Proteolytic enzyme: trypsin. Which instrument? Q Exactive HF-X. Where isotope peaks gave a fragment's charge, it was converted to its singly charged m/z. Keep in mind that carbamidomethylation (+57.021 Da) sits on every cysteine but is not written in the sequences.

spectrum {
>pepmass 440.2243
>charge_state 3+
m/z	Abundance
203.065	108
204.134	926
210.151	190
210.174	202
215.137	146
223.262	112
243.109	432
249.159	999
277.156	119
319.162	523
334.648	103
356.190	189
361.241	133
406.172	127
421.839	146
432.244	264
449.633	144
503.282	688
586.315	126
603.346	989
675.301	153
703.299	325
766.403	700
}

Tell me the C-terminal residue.
Lysine, symbol K.

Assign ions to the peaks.
204.134 → y2
503.282 → y5
319.162 → y3
703.299 → b6
432.244 → y4
675.301 → a6
203.065 → b2

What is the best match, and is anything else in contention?
* DSDRQTLAIDGK | high

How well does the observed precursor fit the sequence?
Error in ppm: -1.1 (calculated m/z 440.2248).

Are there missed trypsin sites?
The chain stayed uncut after R4, which makes 1.

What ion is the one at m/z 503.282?
m/z 503.282 corresponds to y5, i.e. the last 5 residues (AIDGK), charge 1+.

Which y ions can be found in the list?
y2, y3, y4 and y5.